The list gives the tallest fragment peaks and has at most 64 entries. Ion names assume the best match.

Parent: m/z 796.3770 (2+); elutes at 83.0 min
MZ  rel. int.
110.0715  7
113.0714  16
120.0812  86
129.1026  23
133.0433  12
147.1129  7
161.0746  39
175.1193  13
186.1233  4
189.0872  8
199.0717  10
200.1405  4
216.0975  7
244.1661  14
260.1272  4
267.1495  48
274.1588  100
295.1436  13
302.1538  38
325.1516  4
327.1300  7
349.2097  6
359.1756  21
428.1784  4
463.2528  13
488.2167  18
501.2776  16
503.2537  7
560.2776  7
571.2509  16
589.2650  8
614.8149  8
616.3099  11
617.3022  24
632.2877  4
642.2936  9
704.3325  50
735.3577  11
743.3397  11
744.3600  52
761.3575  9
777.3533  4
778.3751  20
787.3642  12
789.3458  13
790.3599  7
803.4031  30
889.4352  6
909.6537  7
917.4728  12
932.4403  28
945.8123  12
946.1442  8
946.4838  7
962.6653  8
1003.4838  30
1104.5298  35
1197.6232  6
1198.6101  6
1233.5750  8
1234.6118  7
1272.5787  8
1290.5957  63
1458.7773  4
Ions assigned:
a2	274.1588
y16	1290.5957
y10	704.3325
a1	161.0746
b2	302.1538
y14	1104.5298
y13	1003.4838
y11	803.4031
y12	932.4403
y9	617.3022
y1-H2O	129.1026
b3	359.1756
b4	488.2167
b5-H2O	571.2509
b7	789.3458
p-H2O^2+	787.3642
b6-H2O	642.2936
y15	1233.5750
y16-H2O	1272.5787
b5	589.2650
y1	147.1129
y8	560.2776
y7	503.2537
y2-H2O	200.1405
Putative peptide: [Carbamidomethyl]-MLGETAEVSGGGGGGGAK - toss-up; or M[Carbamidomethyl]LGETAEVSGGGGGGGAK - long shot
Positional isomers that this scan does not fully resolve.
Measured neutral mass: 1590.739 Da

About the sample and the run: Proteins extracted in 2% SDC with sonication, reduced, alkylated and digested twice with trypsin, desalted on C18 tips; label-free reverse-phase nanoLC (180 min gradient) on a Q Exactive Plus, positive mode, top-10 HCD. Recorded for this sample: organism: Synechococcus; treatment: cyanophage infection. Proteolysis was carried out with trypsin. Fragmentation mode: HCD.